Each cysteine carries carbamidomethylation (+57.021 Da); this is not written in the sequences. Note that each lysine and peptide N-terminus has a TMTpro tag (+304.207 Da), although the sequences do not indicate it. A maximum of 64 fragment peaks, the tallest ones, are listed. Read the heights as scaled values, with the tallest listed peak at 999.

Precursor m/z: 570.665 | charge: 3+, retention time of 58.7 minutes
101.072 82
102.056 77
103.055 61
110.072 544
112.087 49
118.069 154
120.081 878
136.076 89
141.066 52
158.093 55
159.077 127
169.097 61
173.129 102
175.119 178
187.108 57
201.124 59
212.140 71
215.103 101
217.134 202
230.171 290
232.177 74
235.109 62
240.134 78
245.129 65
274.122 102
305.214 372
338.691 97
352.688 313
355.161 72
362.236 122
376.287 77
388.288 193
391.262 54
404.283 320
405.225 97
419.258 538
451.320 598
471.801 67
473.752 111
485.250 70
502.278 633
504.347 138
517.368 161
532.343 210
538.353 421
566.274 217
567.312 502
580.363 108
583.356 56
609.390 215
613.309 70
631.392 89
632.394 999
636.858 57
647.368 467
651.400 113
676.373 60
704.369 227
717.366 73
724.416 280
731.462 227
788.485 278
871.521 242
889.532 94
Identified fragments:
- 451.320: y1 +K
- 580.363: y2 +E
- 651.400: y3 +A
- 567.312: b2 +FD
- 704.369: b3 +H
- 352.688: b3²⁺
- 473.752: b5²⁺ +IE
- 676.373: a3
- 102.056: imm. E
- 110.072: imm. H
- 120.081: imm. F
- 305.214: cleaved tag
Proposed sequence: FDHIELAEK
Reliability: almost certain
Mods: only the fixed ones; Intensity explained: 31%; Bonds covered: 6 of 8; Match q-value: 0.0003; Stretches of unproven order: F1-D2, I4-E5

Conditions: Sample source (organism): Arabidopsis thaliana. Conditions of this sample: material: seedlings; medium: MS solid medium. The sample was digested using trypsin. Instrument = Q Exactive HF; fragmentation = HCD.